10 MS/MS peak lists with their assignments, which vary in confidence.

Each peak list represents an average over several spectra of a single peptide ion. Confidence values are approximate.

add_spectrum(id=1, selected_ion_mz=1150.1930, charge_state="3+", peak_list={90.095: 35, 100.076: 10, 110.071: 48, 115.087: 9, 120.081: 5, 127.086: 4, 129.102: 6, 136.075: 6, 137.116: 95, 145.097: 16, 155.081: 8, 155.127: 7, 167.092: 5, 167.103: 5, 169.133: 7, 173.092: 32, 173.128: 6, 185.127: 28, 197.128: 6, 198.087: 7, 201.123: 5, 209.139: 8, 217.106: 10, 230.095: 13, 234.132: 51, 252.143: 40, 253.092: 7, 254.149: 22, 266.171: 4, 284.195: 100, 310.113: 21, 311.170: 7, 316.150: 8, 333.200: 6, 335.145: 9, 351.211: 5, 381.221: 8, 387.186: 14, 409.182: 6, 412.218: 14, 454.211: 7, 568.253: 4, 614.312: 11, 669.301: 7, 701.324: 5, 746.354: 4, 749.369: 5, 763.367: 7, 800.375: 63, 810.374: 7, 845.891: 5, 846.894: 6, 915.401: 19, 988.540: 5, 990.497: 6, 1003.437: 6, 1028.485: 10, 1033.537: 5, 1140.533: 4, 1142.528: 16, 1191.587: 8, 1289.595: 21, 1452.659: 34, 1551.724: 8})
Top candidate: ATVDK(gg)PC(cam)PVNMT(gg)NHVYFNLDGEQSDVR(gg)
Assignment confidence: low
Matched peaks: [(110.07, "imm H"), (120.08, "imm F"), (136.08, "imm Y"), (145.10, "a2"), (155.08, "b2-H2O"), (173.09, "b2"), (254.15, "b3-H2O"), (387.19, "b4"), (701.32, "y5-NH3"), (763.37, "b12-NH3(2+)"), (1028.49, "b16(2+)")]

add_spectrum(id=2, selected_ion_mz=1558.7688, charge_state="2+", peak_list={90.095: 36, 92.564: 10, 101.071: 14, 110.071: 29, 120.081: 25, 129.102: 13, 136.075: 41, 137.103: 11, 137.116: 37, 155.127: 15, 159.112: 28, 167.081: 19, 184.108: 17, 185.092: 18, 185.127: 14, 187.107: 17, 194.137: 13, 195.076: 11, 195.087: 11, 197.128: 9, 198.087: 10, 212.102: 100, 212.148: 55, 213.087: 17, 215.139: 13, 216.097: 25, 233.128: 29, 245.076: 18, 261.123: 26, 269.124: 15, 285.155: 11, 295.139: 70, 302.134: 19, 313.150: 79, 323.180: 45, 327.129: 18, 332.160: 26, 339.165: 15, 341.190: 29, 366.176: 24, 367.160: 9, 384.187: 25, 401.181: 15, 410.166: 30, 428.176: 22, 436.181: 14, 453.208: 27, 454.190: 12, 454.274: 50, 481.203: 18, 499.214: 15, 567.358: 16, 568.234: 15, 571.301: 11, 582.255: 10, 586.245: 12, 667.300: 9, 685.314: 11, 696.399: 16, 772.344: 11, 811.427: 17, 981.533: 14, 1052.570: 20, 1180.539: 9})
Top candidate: SVDPNTASPYASYLQYGHIAGIDEILEGK(+8)
Assignment confidence: high
PTMs: a heavy SILAC label on K29; Molecular formula: C133[13C]6H210N32[15N]2O47
Matched peaks: [(101.07, "imm Q"), (110.07, "imm H"), (136.08, "imm Y"), (137.12, "y1-H2O"), (155.13, "y1"), (159.11, "a2"), (187.11, "b2"), (194.14, "y2-H2O"), (212.15, "y2"), (295.14, "int(PNT-H2O)"), (302.13, "b3"), (313.15, "int(PNT)"), (323.18, "y3-H2O"), (327.13, "int(DPN)"), (332.16, "int(PYA)"), (341.19, "y3"), (384.19, "int(PNTA)"), (428.18, "int(DPNT)"), (454.27, "y4"), (567.36, "y5"), (582.26, "int(PYASY)"), (667.30, "b7-H2O"), (685.31, "b7"), (696.40, "y6"), (772.34, "b8"), (811.43, "y7"), (981.53, "y9"), (1052.57, "y10")]

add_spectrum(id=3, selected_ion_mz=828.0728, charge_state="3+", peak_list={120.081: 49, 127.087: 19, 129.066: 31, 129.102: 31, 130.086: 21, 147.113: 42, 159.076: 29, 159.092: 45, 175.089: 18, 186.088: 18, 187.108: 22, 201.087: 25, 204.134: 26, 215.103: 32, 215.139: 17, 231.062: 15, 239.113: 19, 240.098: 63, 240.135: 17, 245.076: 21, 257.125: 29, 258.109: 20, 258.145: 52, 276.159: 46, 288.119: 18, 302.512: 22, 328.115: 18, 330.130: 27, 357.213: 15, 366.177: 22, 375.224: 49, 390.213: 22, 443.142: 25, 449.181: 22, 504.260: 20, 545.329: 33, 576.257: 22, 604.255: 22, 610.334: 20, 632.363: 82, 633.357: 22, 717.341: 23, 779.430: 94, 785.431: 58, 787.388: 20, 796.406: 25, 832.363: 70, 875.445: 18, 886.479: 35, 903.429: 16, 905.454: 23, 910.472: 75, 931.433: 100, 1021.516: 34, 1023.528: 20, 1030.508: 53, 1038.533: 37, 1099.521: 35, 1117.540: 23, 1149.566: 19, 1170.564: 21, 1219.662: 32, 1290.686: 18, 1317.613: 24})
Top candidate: VDDETLAFWDAPVHTPALNWGK
Assignment confidence: very high
PTMs: none; Molecular formula: C115H164N28O34
Matched peaks: [(120.08, "imm F"), (129.10, "y1-H2O"), (130.09, "y1-NH3"), (147.11, "y1"), (159.09, "imm W"), (187.11, "a2"), (204.13, "y2"), (215.10, "b2"), (330.13, "b3"), (390.21, "y3"), (449.18, "int(FWD)"), (504.26, "y4"), (610.33, "y11(2+)"), (785.43, "y7"), (796.41, "y14(2+)"), (886.48, "y8"), (905.45, "y16(2+)"), (1023.53, "y9"), (1219.66, "y11"), (1290.69, "y12")]

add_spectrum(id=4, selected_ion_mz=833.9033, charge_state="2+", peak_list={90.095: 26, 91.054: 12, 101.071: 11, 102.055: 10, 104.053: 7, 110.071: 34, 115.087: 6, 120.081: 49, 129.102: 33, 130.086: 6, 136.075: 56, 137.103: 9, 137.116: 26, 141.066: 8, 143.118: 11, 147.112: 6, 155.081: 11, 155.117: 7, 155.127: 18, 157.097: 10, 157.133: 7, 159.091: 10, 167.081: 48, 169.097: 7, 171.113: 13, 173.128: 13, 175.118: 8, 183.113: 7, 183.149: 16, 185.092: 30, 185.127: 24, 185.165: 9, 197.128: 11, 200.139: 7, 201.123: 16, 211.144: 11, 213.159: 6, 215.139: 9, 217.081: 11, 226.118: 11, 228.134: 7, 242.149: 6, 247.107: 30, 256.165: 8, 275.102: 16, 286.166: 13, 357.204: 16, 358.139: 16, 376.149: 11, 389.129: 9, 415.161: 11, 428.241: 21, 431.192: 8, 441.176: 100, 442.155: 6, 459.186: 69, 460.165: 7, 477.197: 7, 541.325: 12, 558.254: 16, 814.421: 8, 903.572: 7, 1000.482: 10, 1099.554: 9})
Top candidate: QYTTVVADTGDIAAMK(-nh3)
Assignment confidence: low
Matched peaks: [(101.07, "a1"), (104.05, "imm M"), (130.09, "y1"), (136.08, "imm Y"), (275.10, "b2-NH3"), (376.15, "b3-NH3"), (477.20, "b4-NH3")]

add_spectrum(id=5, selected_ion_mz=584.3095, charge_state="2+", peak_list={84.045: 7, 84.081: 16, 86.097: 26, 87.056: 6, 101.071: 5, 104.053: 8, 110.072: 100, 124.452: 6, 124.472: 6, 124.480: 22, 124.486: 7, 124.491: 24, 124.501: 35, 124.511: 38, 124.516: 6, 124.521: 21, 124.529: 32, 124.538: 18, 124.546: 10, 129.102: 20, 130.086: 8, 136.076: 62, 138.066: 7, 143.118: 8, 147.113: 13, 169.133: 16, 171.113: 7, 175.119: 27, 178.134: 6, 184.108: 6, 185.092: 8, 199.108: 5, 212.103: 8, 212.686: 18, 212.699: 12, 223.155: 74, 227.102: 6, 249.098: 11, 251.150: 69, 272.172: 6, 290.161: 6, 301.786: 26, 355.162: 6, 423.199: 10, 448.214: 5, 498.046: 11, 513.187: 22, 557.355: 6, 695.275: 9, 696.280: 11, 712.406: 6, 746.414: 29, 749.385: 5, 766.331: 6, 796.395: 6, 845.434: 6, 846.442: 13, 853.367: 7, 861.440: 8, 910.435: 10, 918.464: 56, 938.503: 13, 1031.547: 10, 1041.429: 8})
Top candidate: QTPEQAQLPR
Assignment confidence: high
PTMs: none; Molecular formula: C49H82N16O17
Matched peaks: [(84.05, "imm E-H2O"), (86.10, "imm L/I"), (101.07, "a1"), (175.12, "y1"), (212.10, "b2-H2O"), (272.17, "y2"), (712.41, "y6"), (766.33, "b7-NH3"), (938.50, "y8")]

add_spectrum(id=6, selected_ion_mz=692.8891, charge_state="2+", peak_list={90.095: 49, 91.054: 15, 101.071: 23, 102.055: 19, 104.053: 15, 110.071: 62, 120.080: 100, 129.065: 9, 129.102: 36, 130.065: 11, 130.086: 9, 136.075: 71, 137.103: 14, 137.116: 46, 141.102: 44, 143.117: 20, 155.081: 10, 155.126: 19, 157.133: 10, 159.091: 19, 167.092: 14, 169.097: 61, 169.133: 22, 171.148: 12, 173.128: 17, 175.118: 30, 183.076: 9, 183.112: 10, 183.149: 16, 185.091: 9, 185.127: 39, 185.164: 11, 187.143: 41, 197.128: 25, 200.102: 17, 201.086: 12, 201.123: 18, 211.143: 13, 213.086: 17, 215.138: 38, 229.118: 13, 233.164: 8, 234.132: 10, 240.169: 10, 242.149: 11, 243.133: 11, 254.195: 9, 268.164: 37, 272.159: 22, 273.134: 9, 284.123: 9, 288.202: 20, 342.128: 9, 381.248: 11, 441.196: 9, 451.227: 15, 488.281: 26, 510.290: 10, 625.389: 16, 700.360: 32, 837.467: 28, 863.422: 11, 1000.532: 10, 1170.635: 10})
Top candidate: TLGLYPDEVVLR(+10)
Assignment confidence: very high
PTMs: a heavy SILAC label on R12; Molecular formula: C57[13C]6H103N11[15N]4O19
Matched peaks: [(102.06, "imm E"), (136.08, "imm Y"), (185.13, "y1"), (187.14, "a2"), (197.13, "b2-H2O"), (215.14, "b2"), (272.16, "b3"), (342.13, "int(PDE)"), (441.20, "int(PDEV)"), (625.39, "y5"), (837.47, "y7"), (1000.53, "y8"), (1170.64, "y10")]

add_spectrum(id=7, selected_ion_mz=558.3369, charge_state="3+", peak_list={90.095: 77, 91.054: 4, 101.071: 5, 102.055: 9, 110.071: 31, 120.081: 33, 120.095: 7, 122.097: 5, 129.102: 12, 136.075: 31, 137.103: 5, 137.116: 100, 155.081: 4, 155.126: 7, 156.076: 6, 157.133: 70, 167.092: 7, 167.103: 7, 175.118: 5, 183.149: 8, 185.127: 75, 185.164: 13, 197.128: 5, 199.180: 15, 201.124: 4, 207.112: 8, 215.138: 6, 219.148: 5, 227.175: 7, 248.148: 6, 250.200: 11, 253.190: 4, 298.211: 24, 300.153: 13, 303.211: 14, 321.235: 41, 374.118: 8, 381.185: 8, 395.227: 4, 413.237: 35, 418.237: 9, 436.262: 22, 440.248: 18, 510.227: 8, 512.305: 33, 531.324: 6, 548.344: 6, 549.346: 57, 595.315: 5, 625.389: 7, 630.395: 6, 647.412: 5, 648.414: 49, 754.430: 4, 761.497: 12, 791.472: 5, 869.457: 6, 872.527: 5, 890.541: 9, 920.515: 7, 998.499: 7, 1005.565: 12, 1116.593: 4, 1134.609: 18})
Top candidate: ALLLK(+8)EDEIVIDR(+10)K
Assignment confidence: high
PTMs: a heavy SILAC label on K5 and a heavy SILAC label on R13; Molecular formula: C62[13C]12H131N13[15N]6O23
Matched peaks: [(102.06, "imm E"), (129.10, "y1-H2O"), (157.13, "a2"), (185.13, "b2"), (298.21, "b3"), (791.47, "b7"), (920.52, "b8")]

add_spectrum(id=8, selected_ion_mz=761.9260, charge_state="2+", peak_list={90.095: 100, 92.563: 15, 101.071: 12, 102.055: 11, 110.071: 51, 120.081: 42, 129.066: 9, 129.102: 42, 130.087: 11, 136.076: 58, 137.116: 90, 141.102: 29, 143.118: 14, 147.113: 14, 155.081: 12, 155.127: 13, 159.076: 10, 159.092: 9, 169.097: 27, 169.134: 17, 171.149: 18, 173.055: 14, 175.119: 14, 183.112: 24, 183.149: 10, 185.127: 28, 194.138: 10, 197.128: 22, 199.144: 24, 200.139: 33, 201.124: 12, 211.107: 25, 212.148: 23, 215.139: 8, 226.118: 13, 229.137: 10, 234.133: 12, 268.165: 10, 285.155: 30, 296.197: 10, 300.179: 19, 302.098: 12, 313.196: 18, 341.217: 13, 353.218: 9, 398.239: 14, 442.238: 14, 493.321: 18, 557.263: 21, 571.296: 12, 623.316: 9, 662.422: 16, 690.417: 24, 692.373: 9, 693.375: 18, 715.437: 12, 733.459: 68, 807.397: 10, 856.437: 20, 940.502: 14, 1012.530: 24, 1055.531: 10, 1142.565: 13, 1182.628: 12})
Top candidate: INLGIGVYK(+8)DETGK(+8)
Assignment confidence: very high
PTMs: a heavy SILAC label on K9 and a heavy SILAC label on K14; Molecular formula: C55[13C]12H111N13[15N]4O22
Matched peaks: [(102.06, "imm E"), (136.08, "imm Y"), (137.12, "y1-H2O"), (155.13, "y1"), (194.14, "y2-H2O"), (200.14, "a2"), (211.11, "b2-NH3"), (212.15, "y2"), (285.16, "int(NLG)"), (313.20, "y3"), (341.22, "b3"), (398.24, "b4"), (442.24, "y4"), (557.26, "y5"), (693.38, "y6"), (856.44, "y7"), (1012.53, "y9"), (1182.63, "y11")]

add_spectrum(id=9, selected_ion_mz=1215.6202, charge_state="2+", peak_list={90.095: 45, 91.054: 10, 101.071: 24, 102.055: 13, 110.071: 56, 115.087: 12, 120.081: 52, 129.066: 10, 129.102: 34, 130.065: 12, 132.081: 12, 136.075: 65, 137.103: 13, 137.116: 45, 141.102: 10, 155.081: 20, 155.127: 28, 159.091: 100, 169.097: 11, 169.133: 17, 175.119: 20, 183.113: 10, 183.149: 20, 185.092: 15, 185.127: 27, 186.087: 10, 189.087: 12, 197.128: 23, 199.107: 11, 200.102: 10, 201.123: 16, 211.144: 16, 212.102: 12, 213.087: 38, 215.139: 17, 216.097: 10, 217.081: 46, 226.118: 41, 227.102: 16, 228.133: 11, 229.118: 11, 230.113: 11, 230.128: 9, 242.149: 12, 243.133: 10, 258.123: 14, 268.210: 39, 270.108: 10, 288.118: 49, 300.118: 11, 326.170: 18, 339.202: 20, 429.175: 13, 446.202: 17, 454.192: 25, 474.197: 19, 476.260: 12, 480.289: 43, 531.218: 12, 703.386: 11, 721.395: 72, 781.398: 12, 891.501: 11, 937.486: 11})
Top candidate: SEAWWPQLHSFAVGLPGSPDLK(+8)
Assignment confidence: high
PTMs: a heavy SILAC label on K22; Molecular formula: C108[13C]6H164N26[15N]2O31
Matched peaks: [(101.07, "imm Q"), (102.06, "imm E"), (110.07, "imm H"), (120.08, "imm F"), (137.12, "y1-H2O"), (155.13, "y1"), (159.09, "imm W"), (189.09, "a2"), (217.08, "b2"), (228.13, "int(AVG)"), (268.21, "y2"), (270.11, "b3-H2O"), (288.12, "b3"), (300.12, "int(SPD)"), (326.17, "int(PDL)"), (339.20, "int(PQL)"), (446.20, "a4"), (454.19, "int(PGSPD)"), (474.20, "b4"), (476.26, "int(PQLH)"), (480.29, "y4"), (703.39, "y7-H2O"), (721.40, "y7"), (891.50, "y9")]

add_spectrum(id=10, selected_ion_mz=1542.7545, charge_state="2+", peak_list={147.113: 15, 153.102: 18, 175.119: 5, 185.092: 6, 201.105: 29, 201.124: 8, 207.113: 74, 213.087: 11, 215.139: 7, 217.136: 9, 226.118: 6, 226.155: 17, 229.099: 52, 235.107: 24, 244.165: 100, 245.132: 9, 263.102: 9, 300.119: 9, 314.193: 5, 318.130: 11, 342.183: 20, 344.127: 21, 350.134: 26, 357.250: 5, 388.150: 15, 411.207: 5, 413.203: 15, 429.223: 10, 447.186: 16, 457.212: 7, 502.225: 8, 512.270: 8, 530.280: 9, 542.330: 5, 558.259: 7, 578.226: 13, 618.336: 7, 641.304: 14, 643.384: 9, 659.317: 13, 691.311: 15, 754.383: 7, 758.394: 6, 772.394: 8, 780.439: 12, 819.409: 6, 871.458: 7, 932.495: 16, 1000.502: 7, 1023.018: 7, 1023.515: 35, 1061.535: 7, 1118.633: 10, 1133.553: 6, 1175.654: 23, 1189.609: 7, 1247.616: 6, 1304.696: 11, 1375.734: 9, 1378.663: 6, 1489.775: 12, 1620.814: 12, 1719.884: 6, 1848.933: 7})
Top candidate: SFDPM(ox)ISETLVEVMNAEGPQLHTNAIPK
Assignment confidence: moderate
Not ruled out: SFDPM(ox)LSETLVEVMNAEGPQLHTNAIPK - very low
Matched peaks for the first candidate: [(147.11, "y1"), (185.09, "int(DP-CO)"), (201.12, "int(IS)"), (207.11, "a2"), (213.09, "int(DP)"), (215.14, "int(TL)"), (226.12, "int(PQ)"), (226.16, "y2-H2O"), (235.11, "b2"), (244.17, "y2"), (263.10, "int(FD)"), (300.12, "int(SET-H2O)"), (318.13, "int(SET)"), (350.13, "b3"), (357.25, "y3"), (447.19, "b4"), (542.33, "y5"), (643.38, "y6"), (780.44, "y7"), (1118.63, "y10"), (1175.65, "y11"), (1189.61, "y22(2+)"), (1304.70, "y12"), (1375.73, "y13"), (1489.78, "y14"), (1620.81, "y15"), (1719.88, "y16"), (1848.93, "y17")]

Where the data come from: The material is from Escherichia coli. The spectra were recorded with HCD fragmentation.